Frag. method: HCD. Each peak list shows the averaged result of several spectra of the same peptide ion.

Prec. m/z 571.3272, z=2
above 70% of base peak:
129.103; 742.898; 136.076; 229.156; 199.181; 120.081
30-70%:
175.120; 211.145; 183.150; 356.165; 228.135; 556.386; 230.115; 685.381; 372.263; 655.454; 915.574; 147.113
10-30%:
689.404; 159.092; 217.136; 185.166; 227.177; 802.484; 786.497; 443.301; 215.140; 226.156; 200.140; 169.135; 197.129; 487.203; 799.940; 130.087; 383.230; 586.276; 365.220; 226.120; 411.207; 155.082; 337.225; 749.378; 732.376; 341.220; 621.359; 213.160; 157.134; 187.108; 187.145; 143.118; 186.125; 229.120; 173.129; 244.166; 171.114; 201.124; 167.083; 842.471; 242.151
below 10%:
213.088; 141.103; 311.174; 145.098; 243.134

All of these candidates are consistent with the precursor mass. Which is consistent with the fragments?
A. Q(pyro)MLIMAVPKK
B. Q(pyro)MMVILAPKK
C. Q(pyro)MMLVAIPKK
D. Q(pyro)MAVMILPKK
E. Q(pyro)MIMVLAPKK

E
b and y ions matched in the spectrum: 4 for A, 5 for B, 6 for C, 2 for D and 9 for E.

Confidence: 0.98
Fragment ions:
y1-H2O: 129.103
y1-NH3: 130.087
y1: 147.113
b3: 356.165
y3: 372.263
y4: 443.301
b4: 487.203
y5: 556.386
b5: 586.276
y6: 655.454
y7: 786.497